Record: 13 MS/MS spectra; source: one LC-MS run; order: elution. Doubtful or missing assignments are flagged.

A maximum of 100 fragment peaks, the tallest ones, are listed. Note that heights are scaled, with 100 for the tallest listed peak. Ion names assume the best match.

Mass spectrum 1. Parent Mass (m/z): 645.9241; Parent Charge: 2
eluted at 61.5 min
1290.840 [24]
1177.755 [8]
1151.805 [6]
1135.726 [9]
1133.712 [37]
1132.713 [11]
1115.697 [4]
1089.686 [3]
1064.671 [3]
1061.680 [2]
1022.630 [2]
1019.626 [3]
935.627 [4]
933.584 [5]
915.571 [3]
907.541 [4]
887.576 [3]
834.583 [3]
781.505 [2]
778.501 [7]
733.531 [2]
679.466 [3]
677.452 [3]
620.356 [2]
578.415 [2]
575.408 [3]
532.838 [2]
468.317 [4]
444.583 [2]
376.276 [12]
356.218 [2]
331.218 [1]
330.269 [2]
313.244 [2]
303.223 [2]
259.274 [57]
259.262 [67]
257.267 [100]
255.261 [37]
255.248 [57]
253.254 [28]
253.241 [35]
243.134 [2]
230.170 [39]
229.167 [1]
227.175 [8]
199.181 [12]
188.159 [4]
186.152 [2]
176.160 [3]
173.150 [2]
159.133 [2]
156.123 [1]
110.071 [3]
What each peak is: y1 +K[+229.1629] = 376.276 | y2 +K[+229.1629] = 733.531 | y3 +T = 834.583 | y4 +T = 935.627 | y4²⁺ = 468.317 | y5 +E = 1064.671 | y5²⁺ = 532.838 | y6 +L = 1177.755 | b2 +LL = 227.175 | b3 +E = 356.218 | b6 +TTK[+229.1629] = 915.571 | a2 = 199.181 | a6 = 887.576 | p = 1290.840 | intact tag = 230.170
Rank 1: LLETTK[+229.1629]K[+229.1629] [strong, 90%]
Elemental formula: C53[13C]8H109N11[15N]2O16
Error: +0.9 ppm
Matched intensity: 20%

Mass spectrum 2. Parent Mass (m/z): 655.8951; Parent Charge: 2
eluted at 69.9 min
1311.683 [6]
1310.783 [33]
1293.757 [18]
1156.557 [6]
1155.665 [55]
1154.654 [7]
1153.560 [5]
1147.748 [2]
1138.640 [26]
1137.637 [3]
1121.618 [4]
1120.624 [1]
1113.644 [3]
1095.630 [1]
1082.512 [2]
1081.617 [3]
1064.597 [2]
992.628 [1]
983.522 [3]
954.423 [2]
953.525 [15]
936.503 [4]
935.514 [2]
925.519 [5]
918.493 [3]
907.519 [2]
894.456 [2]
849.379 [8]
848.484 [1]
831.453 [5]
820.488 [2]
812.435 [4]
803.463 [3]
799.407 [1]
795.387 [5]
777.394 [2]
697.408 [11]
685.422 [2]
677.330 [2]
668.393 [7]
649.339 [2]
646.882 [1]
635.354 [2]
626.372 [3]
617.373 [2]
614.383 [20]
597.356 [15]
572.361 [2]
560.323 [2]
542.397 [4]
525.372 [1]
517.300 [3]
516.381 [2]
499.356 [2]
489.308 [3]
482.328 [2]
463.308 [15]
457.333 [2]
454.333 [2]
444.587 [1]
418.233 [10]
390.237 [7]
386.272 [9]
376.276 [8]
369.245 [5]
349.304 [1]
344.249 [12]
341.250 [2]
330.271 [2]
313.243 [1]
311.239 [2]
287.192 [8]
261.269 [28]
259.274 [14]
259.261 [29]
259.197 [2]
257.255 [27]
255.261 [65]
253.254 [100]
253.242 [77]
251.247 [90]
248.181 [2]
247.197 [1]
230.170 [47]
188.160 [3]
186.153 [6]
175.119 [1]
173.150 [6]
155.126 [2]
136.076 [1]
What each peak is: y1 +K[+229.1629] = 376.276 | y2 +S = 463.308 | y3 +Y = 626.372 | y4 +A = 697.408 | y5 +D = 812.435 | y6 +L = 925.519 | b1 +[+229.1629]-R = 386.272 | b2 +L = 499.356 | b3 +D = 614.383 | b4 +A = 685.422 | b5 +Y = 848.484 | b6 +S = 935.514 | b2-NH3 = 482.328 | b3-NH3 = 597.356 | b4-NH3 = 668.393 | b5-NH3 = 831.453 | b6-NH3 = 918.493 | a5 = 820.488 | a6 = 907.519 | p = 1310.783 | imm Y = 136.076 | intact tag = 230.170
Rank 1: [+229.1629]-RLDAYSK[+229.1629] [strong, 90%]
Elemental formula: C53[13C]8H101N13[15N]2O16
Error: -0.3 ppm
Matched intensity: 22%
Organism: Mytilus galloprovincialis

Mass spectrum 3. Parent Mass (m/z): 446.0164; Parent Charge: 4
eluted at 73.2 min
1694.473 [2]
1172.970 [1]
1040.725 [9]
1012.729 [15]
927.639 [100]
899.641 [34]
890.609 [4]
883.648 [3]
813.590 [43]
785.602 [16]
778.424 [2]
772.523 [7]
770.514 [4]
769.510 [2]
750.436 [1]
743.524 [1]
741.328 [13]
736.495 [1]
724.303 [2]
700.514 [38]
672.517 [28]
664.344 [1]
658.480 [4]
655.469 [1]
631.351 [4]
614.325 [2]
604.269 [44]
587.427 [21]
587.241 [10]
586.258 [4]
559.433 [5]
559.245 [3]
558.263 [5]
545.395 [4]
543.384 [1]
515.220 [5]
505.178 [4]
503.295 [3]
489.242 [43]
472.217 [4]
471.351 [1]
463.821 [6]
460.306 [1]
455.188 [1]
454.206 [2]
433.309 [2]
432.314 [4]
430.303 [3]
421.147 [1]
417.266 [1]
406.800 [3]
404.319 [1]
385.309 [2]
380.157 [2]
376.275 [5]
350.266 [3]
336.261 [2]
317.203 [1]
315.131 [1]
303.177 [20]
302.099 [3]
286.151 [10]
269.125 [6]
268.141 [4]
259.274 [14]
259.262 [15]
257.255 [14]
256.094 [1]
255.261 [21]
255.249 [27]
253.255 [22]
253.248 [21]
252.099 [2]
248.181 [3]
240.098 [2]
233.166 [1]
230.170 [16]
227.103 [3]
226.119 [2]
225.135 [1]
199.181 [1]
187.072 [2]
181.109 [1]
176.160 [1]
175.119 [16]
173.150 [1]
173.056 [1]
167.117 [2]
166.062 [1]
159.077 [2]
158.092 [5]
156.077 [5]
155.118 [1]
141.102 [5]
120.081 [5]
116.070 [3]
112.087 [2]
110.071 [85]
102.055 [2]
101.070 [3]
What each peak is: y1 +R = 175.119 | y2 +Q = 303.177 | y4 +GE = 489.242 | y5 +N[+0.9840] = 604.269 | y6 +H = 741.328 | b1 +[+229.1629]-K[+229.1629] = 587.427 | b2 +I = 700.514 | b3 +I = 813.590 | b4 +N = 927.639 | b5 +I = 1040.725 | y1-NH3 = 158.092 | y2-NH3 = 286.151 | y4-NH3 = 472.217 | y5-H2O = 586.258 | y5-NH3 = 587.241 | y6-NH3 = 724.303 | a1 = 559.433 | a2 = 672.517 | a3 = 785.602 | a4 = 899.641 | a5 = 1012.729 | int. GE-CO = 159.077 | int. N[+0.9840]G = 173.056 | int. GE = 187.072 | int. N[+0.9840]GE = 302.099 | int. GEQ = 315.131 | imm Q = 101.070 | imm E = 102.055 | imm H = 110.071 | imm R-NH3 = 112.087 | intact tag = 230.170
Rank 1: [+229.1629]-K[+229.1629]IINIHN[+0.9840]GEQR [strong, 90%]
Elemental formula: C72[13C]8H135N21[15N]2O22
Error: +0.2 ppm
Matched intensity: 67%

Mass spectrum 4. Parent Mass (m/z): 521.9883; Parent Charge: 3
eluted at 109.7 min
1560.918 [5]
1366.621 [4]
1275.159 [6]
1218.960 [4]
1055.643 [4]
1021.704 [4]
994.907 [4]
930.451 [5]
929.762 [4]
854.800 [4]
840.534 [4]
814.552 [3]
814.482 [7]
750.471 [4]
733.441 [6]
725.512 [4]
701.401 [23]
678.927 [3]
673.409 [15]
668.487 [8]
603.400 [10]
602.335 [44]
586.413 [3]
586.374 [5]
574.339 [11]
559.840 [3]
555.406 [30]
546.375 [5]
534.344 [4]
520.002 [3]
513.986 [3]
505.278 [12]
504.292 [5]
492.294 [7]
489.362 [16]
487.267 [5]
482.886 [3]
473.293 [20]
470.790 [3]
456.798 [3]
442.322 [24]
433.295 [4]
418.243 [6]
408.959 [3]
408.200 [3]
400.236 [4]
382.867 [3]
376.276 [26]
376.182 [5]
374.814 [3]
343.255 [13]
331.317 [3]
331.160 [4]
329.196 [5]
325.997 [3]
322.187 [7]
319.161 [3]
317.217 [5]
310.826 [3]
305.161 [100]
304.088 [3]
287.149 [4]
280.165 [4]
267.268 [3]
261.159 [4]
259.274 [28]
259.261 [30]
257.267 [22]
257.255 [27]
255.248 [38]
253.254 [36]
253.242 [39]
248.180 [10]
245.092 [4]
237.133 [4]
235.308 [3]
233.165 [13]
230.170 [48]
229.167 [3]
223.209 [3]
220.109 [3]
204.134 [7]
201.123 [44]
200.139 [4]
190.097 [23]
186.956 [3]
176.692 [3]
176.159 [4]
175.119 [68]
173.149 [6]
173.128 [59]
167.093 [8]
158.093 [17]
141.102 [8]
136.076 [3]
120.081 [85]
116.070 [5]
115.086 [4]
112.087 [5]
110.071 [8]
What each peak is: y1 +K[+229.1629] = 376.276 | y2 +I = 489.362 | y3 +N = 603.400 | y4 +F = 750.471 | b2 +K[+229.1629]D = 473.293 | b3 +E = 602.335 | b4 +V = 701.401 | b5 +L = 814.482 | y3-NH3 = 586.374 | y4-NH3 = 733.441 | a3 = 574.339 | a4 = 673.409 | imm F = 120.081 | intact tag = 230.170
Rank 1: K[+229.1629]DEVLFNIK[+229.1629] [strong, 95%]
Elemental formula: C67[13C]8H124N14[15N]2O19
Error: -0.4 ppm
Matched intensity: 26%
Organism: Mytilus galloprovincialis

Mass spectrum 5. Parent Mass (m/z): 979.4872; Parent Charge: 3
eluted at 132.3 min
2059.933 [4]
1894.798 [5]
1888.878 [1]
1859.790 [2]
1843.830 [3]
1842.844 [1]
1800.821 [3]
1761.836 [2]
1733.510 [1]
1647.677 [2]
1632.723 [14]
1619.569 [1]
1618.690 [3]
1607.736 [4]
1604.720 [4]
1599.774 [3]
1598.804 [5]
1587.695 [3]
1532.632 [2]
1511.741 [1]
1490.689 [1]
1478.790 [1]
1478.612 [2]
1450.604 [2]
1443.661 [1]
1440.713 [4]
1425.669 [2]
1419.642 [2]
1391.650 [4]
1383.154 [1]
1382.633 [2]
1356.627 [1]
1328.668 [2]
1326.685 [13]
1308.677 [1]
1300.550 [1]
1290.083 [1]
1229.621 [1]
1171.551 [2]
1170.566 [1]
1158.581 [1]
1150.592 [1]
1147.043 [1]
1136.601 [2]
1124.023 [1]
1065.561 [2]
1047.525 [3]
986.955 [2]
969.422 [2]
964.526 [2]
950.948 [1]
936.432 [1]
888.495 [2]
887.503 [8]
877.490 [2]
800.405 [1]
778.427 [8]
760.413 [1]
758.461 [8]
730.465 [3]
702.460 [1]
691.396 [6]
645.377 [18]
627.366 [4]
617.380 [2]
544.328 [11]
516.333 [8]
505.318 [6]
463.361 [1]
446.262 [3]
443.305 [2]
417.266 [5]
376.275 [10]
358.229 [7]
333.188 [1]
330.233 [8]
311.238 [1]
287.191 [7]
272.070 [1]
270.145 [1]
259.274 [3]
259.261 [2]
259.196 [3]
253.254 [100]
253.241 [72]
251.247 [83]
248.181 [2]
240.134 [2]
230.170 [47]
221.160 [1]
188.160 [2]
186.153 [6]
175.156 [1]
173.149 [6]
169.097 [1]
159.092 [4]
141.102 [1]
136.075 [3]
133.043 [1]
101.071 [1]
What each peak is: none
Rank 1: unidentified

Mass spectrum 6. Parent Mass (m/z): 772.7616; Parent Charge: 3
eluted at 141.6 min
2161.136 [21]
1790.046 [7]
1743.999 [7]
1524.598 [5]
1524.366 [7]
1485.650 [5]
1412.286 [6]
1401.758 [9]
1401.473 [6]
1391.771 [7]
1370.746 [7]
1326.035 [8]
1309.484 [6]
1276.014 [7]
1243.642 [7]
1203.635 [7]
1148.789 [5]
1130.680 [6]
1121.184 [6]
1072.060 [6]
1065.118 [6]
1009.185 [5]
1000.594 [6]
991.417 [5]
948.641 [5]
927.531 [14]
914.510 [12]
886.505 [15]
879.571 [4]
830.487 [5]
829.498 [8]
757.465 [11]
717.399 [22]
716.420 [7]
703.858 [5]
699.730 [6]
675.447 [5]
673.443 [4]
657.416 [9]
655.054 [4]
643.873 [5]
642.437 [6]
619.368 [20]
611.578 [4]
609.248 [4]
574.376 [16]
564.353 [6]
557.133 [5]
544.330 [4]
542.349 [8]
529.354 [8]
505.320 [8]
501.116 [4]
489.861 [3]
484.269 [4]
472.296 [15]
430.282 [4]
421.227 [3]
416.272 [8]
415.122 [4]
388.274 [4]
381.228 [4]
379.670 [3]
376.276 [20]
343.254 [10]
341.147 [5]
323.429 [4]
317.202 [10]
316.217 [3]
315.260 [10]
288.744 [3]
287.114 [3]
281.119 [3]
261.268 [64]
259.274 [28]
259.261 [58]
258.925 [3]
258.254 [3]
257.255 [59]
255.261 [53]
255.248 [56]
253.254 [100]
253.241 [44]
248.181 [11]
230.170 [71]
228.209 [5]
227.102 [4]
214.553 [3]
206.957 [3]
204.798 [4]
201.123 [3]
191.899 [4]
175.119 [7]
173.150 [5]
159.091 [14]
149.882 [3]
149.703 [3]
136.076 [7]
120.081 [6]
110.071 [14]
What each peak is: y1 +K[+229.1629] = 376.276 | y3 +PT = 574.376 | y6 +PEN = 914.510 | b1 +[+229.1629]-S = 317.202 | b2 +V = 416.272 | b3 +L = 529.354 | b4 +L = 642.437 | b5 +D = 757.465 | b6 +E = 886.505 | b9²⁺ +IMR = 643.873 | b10 +D = 1401.758 | a2 = 388.274 | intact tag = 230.170
Rank 1: [+229.1629]-SVLLDEIMRDPENPTK[+229.1629] selected as M+1 [strong, 90%]
Elemental formula: C95[13C]8H173N23[15N]2O32S
Matched intensity: 17%
Organism: Mytilus galloprovincialis

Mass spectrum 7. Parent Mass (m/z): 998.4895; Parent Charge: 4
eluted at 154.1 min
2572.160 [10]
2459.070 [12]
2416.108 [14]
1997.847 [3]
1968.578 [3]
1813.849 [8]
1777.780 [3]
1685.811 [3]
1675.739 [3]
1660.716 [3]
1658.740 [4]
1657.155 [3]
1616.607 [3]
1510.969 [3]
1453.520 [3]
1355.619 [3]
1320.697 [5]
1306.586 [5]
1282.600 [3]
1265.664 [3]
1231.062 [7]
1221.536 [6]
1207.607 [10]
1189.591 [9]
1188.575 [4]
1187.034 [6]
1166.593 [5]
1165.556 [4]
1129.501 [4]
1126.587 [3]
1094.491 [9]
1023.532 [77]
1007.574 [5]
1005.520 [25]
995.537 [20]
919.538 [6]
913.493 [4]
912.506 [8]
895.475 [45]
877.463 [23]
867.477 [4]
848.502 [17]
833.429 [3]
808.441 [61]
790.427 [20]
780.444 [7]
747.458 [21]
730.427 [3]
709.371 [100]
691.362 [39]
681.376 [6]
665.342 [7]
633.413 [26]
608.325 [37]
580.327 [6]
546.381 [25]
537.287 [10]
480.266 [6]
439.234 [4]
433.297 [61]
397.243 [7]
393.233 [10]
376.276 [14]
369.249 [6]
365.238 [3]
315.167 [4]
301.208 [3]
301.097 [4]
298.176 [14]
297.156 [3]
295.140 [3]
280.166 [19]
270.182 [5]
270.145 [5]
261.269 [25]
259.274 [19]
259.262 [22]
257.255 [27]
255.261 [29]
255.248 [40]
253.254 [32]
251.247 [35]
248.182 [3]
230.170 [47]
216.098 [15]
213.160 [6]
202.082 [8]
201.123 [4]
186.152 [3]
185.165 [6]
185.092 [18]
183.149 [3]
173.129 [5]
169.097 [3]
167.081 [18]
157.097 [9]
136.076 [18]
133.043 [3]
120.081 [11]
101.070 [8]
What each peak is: y1 +K[+229.1629] = 376.276 | y2 +G = 433.297 | y3 +I = 546.381 | y4 +S = 633.413 | y5 +N = 747.458 | y6 +T = 848.502 | y7 +A = 919.538 | y9 +C[+57.0215]S = 1166.593 | y10 +V = 1265.664 | y14 = 1813.849 | y19²⁺ = 1129.501 | y21 +SN = 2459.070 | y22 +I = 2572.160 | b1 +[+229.1629]-Y = 393.233 | b2 +S = 480.266 | b3 +G = 537.287 | b4 +A = 608.325 | b5 +T = 709.371 | b6 +V = 808.441 | b7 +S = 895.475 | b8 +Q = 1023.532 | b10 +PS = 1207.607 | b11 +L = 1320.697 | y5-NH3 = 730.427 | y21-NH3²⁺ = 1221.536 | b5-H2O = 691.362 | b6-H2O = 790.427 | b7-H2O = 877.463 | b8-H2O = 1005.520 | b10-H2O = 1189.591 | a1 = 365.238 | a4 = 580.327 | a5 = 681.376 | a6 = 780.444 | a7 = 867.477 | a8 = 995.537 | int. PS-CO = 157.097 | int. PS-H2O = 167.081 | int. TV-CO = 173.129 | int. PS = 185.092 | int. LV-CO = 185.165 | int. TV = 201.123 | int. SN = 202.082 | int. LV = 213.160 | int. SQ = 216.098 | int. PSL-H2O = 280.166 | int. VSQ-H2O = 297.156 | int. PSL = 298.176 | int. VSQ = 315.167 | int. PSLV = 397.243 | imm Q = 101.070 | imm F = 120.081 | imm C(cam) = 133.043 | imm Y = 136.076 | intact tag = 230.170
Rank 1: [+229.1629]-YSGATVSQPSLVISNAGNSDESFYVC[+57.0215]SATNSIGK[+229.1629] + a sodium ion in place of a proton (+21.982 Da) (site open) [strong, 90%]
Organism: Mytilus galloprovincialis

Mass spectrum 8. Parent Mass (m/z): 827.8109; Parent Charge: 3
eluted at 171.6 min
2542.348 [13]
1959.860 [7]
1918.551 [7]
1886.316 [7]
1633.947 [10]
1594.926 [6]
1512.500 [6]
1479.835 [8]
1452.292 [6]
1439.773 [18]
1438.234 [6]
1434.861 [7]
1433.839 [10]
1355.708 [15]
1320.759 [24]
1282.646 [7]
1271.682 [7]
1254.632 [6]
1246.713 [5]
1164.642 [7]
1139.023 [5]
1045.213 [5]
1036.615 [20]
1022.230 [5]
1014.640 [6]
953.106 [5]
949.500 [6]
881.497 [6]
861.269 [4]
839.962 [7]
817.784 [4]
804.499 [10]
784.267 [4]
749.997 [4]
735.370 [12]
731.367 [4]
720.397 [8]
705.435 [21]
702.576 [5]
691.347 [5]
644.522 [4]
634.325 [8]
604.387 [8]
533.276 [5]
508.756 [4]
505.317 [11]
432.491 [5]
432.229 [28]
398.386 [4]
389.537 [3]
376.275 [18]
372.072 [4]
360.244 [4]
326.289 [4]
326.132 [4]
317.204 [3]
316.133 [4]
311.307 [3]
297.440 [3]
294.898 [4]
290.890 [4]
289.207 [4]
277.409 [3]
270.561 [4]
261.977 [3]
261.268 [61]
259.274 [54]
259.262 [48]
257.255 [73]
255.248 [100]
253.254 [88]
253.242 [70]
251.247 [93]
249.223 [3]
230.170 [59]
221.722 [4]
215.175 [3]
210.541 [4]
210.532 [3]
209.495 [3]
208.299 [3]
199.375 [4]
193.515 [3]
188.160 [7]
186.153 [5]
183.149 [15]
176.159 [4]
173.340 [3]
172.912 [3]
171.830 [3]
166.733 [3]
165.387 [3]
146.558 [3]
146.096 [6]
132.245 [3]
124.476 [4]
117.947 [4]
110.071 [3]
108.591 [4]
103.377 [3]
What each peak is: none
Rank 1: none found

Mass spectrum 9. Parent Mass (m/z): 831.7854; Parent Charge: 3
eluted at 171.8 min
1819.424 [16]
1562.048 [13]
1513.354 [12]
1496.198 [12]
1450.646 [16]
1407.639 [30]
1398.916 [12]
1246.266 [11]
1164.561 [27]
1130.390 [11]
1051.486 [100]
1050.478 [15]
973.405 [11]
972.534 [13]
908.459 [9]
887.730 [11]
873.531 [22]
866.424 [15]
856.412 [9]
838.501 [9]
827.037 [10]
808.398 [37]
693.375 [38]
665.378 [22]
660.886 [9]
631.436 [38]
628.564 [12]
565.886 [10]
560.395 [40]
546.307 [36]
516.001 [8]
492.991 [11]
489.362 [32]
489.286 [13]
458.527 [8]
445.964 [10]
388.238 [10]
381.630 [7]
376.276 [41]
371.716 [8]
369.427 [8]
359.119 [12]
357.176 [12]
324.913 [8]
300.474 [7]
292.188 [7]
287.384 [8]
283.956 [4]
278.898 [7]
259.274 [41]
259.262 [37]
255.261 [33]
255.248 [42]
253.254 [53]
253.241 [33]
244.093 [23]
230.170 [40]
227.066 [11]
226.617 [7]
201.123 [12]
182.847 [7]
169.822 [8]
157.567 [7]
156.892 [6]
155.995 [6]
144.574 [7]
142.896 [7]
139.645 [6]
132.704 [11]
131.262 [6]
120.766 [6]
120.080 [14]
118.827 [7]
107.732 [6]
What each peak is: y1 +K[+229.1629] = 376.276 | y2 +L = 489.362 | y3 +A = 560.395 | y4 +A = 631.436 | y6 +NQ = 873.531 | b2 +[+229.1629]-GT = 388.238 | b3 +T = 489.286 | b4 +G = 546.307 | b5 +F = 693.375 | b6 +N[+0.9840] = 808.398 | b9 +GAD = 1051.486 | b10 +I = 1164.561 | b12 +QD = 1407.639 | a5 = 665.378 | int. N[+0.9840]GA = 244.093 | int. DIQ = 357.176 | int. N[+0.9840]GAD = 359.119 | imm F = 120.080 | intact tag = 230.170
Rank 1: [+229.1629]-GTTGFN[+0.9840]GADIQDLVNQAALK[+229.1629] selected as M+1 [strong, 90%]
Elemental formula: C103[13C]8H180N26[15N]2O36
Matched intensity: 46%

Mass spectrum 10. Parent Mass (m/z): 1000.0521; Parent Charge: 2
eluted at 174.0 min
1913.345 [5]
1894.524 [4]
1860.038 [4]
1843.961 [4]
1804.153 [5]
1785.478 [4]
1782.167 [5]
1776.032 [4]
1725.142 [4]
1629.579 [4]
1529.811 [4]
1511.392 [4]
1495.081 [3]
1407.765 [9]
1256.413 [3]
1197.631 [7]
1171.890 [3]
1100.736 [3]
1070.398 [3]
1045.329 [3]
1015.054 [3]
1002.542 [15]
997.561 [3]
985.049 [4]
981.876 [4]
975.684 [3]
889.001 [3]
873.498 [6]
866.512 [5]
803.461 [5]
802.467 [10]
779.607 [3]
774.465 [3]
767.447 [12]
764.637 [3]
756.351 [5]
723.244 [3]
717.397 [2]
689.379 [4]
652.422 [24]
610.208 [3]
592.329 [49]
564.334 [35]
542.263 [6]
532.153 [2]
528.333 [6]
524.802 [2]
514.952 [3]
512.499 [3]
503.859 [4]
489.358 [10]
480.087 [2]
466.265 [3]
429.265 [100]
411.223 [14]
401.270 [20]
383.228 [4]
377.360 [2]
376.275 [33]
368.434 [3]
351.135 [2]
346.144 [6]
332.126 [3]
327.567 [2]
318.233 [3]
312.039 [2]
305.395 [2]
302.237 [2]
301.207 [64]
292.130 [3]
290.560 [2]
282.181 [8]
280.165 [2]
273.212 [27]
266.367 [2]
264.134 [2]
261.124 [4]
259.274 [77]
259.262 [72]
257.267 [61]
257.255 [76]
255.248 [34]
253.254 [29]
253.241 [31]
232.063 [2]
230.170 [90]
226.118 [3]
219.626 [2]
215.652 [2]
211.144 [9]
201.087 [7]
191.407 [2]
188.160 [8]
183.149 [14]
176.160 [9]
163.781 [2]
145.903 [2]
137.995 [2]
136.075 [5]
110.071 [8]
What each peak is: y1 +K[+229.1629] = 376.275 | y2 +L = 489.358 | y3 +Y = 652.422 | y4 +D = 767.447 | y5 +V = 866.512 | y6 +M = 997.561 | y8 +AE = 1197.631 | y10 +PI = 1407.765 | b1 +[+229.1629]-A = 301.207 | b2 +Q = 429.265 | b3 +Y = 592.329 | b4 +P = 689.379 | b5 +I = 802.467 | b6 +A = 873.498 | b7 +E = 1002.542 | a1 = 273.212 | a2 = 401.270 | a3 = 564.334 | a5 = 774.465 | int. PIA = 282.181 | int. AEM = 332.126 | int. MVD = 346.144 | int. PIAE = 411.223 | int. PIAEM = 542.263 | imm Y = 136.075 | intact tag = 230.170
Rank 1: [+229.1629]-AQYPIAEMVDYLK[+229.1629] [moderate, 75%]

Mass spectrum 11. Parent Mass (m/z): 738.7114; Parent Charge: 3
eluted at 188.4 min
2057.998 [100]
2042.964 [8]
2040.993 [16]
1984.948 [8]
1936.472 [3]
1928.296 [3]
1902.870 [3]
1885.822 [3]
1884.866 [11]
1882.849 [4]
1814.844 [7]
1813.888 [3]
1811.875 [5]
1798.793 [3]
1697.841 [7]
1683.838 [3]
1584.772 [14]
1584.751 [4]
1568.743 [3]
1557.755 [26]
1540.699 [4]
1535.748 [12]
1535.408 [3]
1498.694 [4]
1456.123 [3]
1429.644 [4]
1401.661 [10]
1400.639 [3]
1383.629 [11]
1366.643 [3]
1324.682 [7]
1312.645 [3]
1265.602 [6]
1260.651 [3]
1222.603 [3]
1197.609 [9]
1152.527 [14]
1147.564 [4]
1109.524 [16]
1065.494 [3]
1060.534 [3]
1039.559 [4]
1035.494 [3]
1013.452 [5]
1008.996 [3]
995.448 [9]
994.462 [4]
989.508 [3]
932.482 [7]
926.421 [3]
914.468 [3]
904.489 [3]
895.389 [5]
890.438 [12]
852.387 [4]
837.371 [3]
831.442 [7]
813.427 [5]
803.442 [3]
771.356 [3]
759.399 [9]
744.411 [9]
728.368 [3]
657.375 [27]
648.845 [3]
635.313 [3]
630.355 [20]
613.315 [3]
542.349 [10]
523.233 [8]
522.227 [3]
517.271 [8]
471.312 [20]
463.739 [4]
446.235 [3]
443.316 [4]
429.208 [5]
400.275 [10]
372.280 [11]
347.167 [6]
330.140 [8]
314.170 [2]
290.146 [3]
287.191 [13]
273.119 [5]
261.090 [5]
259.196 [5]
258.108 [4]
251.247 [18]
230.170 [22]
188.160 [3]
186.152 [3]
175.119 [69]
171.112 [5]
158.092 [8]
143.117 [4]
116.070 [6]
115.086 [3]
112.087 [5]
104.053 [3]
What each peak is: none
Rank 1: no reliable match

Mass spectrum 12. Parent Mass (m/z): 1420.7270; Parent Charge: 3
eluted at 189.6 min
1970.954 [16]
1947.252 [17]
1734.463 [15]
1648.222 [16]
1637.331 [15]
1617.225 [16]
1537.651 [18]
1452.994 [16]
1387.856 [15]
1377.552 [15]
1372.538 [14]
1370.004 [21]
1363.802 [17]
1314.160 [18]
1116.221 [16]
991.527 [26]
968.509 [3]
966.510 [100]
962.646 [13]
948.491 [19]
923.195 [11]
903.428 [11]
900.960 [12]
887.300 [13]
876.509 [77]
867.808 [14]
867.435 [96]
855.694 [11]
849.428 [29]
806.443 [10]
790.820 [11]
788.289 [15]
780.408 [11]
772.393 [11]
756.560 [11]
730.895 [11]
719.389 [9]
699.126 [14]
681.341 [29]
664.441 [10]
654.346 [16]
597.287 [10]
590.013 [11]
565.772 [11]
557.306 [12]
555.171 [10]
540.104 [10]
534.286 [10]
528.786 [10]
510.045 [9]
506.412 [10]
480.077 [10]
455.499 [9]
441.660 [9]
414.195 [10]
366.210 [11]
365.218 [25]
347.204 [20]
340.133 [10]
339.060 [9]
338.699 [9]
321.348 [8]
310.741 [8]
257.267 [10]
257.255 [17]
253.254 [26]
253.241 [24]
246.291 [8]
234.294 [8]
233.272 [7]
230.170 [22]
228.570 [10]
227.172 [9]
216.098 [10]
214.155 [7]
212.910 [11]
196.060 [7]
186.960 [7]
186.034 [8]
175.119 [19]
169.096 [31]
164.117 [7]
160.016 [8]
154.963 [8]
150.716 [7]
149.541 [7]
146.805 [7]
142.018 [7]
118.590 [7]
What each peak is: y1 +R = 175.119 | y3 +TA = 347.204 | y6 +GK[+229.1629]D = 876.509 | y7 +N[+0.9840] = 991.527 | b5 = 681.341 | b6 +V = 780.408 | b7 +S = 867.435 | b8 +V = 966.510 | b7-H2O = 849.428 | b8-H2O = 948.491 | intact tag = 230.170
Rank 1: [+229.1629]-YSGGSVSVPALTITNVQLSDVGEYVC[+57.0215]EITN[+0.9840]GK[+229.1629]DTAR [weak, 60%]

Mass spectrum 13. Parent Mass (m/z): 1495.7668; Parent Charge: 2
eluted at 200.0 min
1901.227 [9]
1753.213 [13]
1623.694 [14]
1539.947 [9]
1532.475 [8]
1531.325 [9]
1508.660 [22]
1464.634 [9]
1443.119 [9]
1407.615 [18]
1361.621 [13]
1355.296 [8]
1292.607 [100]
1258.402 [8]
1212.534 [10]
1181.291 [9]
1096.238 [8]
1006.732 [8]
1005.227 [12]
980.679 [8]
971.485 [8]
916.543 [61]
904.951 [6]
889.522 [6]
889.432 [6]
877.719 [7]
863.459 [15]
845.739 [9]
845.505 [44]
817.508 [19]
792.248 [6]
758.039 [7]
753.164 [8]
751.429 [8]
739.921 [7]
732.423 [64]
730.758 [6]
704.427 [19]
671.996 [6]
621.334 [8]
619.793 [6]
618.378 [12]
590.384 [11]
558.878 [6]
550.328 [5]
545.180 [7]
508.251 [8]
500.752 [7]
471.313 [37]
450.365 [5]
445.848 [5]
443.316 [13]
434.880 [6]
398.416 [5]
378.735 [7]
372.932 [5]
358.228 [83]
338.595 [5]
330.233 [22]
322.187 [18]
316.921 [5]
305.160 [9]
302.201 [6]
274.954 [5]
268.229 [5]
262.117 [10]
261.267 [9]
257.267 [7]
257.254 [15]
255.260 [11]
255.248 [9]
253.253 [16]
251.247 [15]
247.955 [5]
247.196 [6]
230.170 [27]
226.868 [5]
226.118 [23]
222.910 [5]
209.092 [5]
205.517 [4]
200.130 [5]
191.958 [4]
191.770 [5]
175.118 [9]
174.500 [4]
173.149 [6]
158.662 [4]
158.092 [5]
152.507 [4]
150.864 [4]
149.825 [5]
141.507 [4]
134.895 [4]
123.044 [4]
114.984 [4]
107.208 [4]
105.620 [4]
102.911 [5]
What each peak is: y1 +R = 175.118 | y2 +F = 322.187 | y4 +GE = 508.251 | y5 +I = 621.334 | y7 +LE = 863.459 | y11 = 1292.607 | y14 +DTN[+0.9840] = 1623.694 | b1 +[+229.1629]-Q = 358.228 | b2 +I = 471.313 | b3 +F = 618.378 | b4 +N = 732.423 | b5 +L = 845.505 | b6 +A = 916.543 | y1-NH3 = 158.092 | y2-NH3 = 305.160 | a1 = 330.233 | a2 = 443.316 | a3 = 590.384 | a4 = 704.427 | a5 = 817.508 | int. PQ = 226.118 | int. FN = 262.117 | intact tag = 230.170
Rank 1: [+229.1629]-QIFNLAIPQIDTN[+0.9840]GNEELEIGEFR [very strong, 98%]
Elemental formula: C130[13C]4H209N32[15N]O44
Error: -1.5 ppm
Matched intensity: 53%

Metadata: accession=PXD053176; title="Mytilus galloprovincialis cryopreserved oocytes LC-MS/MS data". The sample originates from Mytilus galloprovincialis. Proteolytic enzyme: trypsin. MS/MS acquired on LTQ Orbitrap Elite.